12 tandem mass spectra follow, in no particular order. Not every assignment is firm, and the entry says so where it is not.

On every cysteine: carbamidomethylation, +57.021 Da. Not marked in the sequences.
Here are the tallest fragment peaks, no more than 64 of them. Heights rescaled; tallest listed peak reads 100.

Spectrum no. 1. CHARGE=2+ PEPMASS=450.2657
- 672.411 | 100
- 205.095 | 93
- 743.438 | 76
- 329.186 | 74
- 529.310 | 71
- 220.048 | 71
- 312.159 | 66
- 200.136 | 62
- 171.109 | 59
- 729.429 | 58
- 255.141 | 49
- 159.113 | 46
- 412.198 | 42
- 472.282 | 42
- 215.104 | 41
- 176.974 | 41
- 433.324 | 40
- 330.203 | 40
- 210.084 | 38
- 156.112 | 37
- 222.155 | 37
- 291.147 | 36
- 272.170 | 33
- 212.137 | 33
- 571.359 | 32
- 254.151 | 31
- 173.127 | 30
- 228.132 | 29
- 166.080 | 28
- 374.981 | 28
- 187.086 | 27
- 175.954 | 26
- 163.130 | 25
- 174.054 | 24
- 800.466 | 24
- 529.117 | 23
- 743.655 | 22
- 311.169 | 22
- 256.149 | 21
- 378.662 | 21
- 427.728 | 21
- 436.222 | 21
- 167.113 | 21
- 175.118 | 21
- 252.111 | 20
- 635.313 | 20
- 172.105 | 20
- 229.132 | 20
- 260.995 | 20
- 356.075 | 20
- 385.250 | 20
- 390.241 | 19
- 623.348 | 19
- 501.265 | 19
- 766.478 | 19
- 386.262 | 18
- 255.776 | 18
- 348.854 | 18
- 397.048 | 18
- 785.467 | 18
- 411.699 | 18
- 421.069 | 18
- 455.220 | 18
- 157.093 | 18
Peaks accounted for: 175.118 [y1], 272.170 [y2], 472.282 [y4], 571.359 [y5], 329.186 [b3], 255.141 [y2-NH3], 228.132 [y4-NH3²⁺], 311.169 [b3-H2O], 312.159 [b3-NH3]
Best candidate: LTNVLSPR
Conf.: 85%

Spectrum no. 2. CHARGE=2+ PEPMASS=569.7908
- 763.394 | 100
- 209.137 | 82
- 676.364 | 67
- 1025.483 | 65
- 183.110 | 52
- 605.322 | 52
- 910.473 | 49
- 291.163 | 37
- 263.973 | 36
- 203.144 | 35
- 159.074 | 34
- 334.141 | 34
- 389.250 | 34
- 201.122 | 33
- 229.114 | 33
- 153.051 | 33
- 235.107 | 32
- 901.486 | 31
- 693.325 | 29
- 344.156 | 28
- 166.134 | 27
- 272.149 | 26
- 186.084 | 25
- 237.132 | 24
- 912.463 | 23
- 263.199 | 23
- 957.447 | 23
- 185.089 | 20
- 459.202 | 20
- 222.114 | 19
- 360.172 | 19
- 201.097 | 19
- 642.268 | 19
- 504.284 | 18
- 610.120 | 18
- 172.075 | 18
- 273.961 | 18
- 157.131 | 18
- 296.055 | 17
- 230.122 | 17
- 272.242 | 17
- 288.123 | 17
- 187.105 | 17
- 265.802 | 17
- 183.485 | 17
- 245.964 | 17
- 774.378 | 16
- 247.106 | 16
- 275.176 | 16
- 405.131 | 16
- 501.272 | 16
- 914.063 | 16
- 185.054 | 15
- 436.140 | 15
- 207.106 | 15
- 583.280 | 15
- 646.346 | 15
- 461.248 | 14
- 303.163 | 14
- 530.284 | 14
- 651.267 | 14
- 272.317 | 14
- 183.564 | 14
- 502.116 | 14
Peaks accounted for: 389.250 [y3], 504.284 [y4], 605.322 [y5], 303.163 [y5²⁺], 676.364 [y6], 763.394 [y7], 910.473 [y8], 1025.483 [y9], 229.114 [b2], 201.122 [a2]
Best candidate: LDFSATDLTR
Conf.: 99%

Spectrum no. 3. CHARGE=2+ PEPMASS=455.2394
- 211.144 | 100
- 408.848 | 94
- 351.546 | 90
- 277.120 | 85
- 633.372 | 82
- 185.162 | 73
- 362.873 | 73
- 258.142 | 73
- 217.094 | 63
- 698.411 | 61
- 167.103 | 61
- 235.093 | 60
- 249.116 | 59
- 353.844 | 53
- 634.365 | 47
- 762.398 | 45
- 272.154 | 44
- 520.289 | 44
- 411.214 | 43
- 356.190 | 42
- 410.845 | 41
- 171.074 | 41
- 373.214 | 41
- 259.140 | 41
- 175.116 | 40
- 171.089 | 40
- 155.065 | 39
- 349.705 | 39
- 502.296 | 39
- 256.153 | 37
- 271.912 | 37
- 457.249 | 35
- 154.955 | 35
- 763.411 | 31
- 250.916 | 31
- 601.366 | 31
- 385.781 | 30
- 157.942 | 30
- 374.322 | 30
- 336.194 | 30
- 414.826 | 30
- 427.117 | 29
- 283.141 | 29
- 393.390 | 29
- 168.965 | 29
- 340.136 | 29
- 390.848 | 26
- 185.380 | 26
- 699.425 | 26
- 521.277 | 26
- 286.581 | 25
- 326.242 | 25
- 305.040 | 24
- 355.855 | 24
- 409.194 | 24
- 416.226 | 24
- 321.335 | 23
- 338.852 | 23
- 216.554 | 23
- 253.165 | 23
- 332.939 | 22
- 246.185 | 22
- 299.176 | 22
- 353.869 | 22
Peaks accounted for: 175.116 [y1], 373.214 [y3], 520.289 [y4], 633.372 [y5], 277.120 [b2], 259.140 [y2-NH3], 356.190 [y3-NH3]
Best candidate: FEIFPTR
Conf.: 90%

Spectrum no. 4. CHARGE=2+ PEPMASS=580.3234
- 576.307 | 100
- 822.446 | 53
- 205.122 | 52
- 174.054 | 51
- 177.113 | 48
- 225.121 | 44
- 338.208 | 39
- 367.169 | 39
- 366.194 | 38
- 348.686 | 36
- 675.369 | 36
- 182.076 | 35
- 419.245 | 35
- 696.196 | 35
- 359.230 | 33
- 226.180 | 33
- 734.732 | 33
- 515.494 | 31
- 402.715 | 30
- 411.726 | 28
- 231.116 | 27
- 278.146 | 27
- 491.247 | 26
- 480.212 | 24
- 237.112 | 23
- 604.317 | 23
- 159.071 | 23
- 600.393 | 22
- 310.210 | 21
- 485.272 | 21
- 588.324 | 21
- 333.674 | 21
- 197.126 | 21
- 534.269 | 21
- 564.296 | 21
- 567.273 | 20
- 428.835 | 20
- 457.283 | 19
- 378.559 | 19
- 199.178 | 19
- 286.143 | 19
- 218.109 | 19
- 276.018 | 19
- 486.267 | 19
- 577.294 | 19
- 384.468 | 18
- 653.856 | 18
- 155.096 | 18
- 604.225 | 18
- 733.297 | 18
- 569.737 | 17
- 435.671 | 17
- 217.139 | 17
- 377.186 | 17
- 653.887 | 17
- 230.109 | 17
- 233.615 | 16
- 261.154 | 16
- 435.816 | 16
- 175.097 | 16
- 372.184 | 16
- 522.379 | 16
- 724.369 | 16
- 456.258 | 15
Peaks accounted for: 576.307 [y5], 675.369 [y6], 822.446 [y7], 411.726 [y7²⁺], 225.121 [b2], 338.208 [b3], 485.272 [b4], 402.715 [y7-H2O²⁺], 197.126 [a2], 310.210 [a3]
Best candidate: [Gln->pyro-Glu]-QLIFVTDKGR
Conf.: 85%

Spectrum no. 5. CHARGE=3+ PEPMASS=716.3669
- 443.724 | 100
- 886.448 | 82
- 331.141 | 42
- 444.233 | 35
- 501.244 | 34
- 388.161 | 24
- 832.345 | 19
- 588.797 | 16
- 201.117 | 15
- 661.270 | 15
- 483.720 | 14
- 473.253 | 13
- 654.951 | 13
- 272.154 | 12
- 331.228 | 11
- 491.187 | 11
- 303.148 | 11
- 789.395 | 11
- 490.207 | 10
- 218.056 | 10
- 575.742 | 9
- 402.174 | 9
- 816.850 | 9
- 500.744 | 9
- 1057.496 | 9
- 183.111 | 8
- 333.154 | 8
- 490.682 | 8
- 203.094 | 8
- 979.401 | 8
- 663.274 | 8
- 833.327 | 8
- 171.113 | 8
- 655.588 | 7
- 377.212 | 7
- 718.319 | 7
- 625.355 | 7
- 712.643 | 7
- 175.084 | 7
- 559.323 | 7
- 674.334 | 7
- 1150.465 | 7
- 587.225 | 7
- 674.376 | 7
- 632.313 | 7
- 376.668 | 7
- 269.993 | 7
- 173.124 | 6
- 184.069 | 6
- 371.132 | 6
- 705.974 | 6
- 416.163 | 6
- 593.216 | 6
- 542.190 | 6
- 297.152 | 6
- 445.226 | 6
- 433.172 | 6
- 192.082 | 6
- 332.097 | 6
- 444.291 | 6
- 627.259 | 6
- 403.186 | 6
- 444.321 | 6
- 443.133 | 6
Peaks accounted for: 588.797 [y10²⁺], 632.313 [y11²⁺], 625.355 [b6]
Best candidate: QNGVLLQMSPQVNYNSNLK
Conf.: 60%

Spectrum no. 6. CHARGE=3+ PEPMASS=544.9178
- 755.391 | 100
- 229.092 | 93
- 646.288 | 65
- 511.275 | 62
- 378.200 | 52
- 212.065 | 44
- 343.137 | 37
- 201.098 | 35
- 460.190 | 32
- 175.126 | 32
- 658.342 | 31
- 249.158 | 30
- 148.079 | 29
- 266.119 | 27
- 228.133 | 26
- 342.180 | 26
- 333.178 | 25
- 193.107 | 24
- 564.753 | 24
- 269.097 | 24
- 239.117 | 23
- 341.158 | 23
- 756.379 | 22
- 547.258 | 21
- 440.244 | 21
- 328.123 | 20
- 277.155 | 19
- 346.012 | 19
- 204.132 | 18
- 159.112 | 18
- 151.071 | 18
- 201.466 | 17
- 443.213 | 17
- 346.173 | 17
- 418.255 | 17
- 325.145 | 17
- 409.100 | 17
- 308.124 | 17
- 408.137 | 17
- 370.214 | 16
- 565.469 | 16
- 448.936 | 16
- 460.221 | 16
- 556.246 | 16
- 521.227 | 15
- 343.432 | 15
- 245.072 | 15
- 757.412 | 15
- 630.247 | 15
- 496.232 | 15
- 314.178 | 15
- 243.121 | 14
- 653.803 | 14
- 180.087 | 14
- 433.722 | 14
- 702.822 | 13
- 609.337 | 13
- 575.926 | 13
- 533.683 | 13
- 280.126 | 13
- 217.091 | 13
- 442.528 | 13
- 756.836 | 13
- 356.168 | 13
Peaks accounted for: 440.244 [y3], 511.275 [y4], 658.342 [y5], 755.391 [y6], 378.200 [y6²⁺], 564.753 [y9²⁺], 646.288 [y10²⁺], 702.822 [y11²⁺], 229.092 [b2], 342.180 [b3], 148.079 [y2-NH3²⁺], 433.722 [y7-H2O²⁺], 556.246 [y9-NH3²⁺], 212.065 [b2-NH3], 325.145 [b3-NH3], 201.098 [a2], 314.178 [a3], 228.133 [int NL], 249.158 [int LY-CO], 277.155 [int LY], 408.137 [int YED], 521.227 [int LYED]
Best candidate: NNLYEDEPFAQHR
Conf.: 99%

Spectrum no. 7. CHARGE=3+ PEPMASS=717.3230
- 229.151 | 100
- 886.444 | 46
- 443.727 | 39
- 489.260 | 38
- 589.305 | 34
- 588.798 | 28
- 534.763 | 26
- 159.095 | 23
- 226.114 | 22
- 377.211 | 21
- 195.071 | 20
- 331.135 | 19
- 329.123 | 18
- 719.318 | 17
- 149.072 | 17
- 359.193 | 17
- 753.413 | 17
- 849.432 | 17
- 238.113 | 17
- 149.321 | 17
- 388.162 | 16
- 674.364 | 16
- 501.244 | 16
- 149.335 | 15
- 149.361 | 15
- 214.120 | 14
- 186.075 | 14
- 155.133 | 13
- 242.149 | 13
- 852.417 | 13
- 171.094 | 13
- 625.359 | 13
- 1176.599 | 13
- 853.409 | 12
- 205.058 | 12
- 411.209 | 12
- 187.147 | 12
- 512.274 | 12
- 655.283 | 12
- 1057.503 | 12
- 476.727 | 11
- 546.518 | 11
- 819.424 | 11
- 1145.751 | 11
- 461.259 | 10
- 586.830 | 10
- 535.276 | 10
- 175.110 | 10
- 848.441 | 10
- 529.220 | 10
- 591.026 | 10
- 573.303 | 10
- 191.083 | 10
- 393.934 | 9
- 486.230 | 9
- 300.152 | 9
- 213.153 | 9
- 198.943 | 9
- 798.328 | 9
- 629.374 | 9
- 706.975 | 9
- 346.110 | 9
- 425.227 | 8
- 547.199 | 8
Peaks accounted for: 674.364 [y6], 886.444 [y8], 443.727 [y8²⁺], 1057.503 [y10], 331.135 [b3], 388.162 [b4], 501.244 [b5]
Best candidate: AVCGLCGNFNGNPDDDLALK
Conf.: 90%

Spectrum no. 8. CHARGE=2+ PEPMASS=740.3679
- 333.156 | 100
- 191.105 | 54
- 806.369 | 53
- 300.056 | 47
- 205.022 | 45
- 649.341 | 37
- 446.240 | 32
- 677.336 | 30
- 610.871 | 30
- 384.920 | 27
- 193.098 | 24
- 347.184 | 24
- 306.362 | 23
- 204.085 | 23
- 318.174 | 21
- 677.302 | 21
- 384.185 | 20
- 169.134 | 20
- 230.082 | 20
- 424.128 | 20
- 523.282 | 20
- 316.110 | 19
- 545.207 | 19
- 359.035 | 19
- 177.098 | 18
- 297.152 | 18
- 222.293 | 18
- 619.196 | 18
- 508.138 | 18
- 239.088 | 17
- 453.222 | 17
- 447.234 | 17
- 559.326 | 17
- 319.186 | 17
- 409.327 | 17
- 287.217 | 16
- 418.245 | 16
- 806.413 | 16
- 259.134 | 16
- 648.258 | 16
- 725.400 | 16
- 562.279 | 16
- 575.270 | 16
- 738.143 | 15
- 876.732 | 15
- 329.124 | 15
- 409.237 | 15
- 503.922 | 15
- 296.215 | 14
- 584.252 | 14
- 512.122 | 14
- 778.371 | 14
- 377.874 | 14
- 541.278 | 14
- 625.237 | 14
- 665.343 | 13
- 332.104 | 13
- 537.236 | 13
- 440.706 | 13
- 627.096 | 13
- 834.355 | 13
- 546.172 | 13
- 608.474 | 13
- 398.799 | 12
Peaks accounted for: -
Best candidate: no peptide assigned

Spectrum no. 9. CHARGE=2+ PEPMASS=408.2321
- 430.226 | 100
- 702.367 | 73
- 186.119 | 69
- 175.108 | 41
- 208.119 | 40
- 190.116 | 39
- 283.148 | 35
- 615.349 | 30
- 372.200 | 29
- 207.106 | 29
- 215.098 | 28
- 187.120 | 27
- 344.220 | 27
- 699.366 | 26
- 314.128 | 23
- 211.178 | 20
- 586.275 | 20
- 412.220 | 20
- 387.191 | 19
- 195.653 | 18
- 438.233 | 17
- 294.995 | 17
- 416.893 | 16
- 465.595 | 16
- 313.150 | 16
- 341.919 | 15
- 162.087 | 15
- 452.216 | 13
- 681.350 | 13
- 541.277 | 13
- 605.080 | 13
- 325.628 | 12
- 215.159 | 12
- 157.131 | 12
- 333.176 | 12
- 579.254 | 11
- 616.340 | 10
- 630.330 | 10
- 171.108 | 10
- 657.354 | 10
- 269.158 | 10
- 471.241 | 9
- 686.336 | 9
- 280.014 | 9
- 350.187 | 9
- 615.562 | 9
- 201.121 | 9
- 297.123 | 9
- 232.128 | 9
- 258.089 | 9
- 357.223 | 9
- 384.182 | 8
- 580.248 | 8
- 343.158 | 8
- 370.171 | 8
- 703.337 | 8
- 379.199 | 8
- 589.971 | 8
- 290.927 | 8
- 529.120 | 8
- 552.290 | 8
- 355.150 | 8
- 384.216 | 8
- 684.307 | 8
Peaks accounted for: -
Best candidate: unknown

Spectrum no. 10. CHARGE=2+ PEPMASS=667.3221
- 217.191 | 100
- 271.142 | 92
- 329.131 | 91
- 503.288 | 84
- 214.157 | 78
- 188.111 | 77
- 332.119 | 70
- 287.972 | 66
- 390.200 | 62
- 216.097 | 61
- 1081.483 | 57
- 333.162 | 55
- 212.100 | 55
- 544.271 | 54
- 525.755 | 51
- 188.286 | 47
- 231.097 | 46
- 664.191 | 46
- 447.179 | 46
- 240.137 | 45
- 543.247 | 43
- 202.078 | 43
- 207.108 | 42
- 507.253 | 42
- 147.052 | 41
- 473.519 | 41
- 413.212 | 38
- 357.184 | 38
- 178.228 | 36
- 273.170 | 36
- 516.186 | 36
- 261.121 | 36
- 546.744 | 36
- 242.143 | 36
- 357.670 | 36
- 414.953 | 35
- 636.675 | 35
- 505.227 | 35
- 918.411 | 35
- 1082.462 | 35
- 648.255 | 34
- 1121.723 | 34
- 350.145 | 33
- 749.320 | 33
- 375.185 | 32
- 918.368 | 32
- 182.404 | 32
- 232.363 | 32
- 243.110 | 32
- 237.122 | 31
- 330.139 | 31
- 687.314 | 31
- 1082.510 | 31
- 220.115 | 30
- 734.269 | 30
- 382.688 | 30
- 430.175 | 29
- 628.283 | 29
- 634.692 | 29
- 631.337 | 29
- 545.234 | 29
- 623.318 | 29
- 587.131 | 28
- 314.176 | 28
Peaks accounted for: -
Best candidate: no peptide assigned

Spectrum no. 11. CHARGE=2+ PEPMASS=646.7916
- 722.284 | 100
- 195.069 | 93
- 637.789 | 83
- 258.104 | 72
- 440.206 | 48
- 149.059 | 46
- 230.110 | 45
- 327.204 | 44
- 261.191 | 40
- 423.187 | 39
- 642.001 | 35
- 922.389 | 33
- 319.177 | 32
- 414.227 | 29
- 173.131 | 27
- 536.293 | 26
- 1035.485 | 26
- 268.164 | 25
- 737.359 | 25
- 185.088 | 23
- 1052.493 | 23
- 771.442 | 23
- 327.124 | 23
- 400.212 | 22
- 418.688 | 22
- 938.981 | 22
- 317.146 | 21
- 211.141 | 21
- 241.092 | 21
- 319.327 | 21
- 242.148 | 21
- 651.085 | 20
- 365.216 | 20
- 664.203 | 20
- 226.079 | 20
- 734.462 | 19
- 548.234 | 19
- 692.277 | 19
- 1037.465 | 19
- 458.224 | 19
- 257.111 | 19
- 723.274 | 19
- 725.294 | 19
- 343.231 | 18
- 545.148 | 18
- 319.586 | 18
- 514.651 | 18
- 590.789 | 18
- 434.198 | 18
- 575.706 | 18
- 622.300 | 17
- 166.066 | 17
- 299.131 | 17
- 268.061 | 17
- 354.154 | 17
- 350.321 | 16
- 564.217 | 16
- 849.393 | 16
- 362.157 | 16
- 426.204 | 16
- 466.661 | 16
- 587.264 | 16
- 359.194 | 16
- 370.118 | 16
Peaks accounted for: 564.217 [y4], 722.284 [y6], 922.389 [y8], 1035.485 [y9], 258.104 [b2], 458.224 [b4], 440.206 [b4-H2O], 230.110 [a2], 637.789 [precursor-H2O²⁺]
Best candidate: QELSIGTNCDR
Conf.: 45%

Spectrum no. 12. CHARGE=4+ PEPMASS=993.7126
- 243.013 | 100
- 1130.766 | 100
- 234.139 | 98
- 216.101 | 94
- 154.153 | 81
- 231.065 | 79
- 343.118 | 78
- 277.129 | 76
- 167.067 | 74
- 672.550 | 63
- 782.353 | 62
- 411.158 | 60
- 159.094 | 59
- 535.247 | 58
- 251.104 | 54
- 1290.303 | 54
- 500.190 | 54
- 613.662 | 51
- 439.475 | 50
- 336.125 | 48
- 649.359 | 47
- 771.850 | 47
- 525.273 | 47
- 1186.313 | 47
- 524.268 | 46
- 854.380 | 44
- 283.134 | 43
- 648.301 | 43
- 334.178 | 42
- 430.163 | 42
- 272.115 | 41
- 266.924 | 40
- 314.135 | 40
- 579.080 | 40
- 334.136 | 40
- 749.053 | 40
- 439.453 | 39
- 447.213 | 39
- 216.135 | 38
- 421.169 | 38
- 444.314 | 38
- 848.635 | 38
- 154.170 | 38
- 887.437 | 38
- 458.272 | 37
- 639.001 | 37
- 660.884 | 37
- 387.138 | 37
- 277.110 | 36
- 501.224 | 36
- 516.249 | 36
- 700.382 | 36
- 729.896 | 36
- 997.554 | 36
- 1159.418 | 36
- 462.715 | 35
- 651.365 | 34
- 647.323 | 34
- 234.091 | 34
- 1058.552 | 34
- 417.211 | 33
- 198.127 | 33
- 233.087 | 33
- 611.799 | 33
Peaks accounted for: -
Best candidate: unknown

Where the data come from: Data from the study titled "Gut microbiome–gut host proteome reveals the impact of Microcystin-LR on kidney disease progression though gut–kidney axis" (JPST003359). The study asks how the cyanotoxin microcystin-LR affects chronic kidney disease progression through the gut–kidney axis, using gut microbiome and gut host proteome profiling. Animals were in four groups: control, microcystin-LR exposure, adenine-induced kidney disease, and adenine plus microcystin-LR, with repeat injections per animal. Enzymatic digestion was performed using trypsin.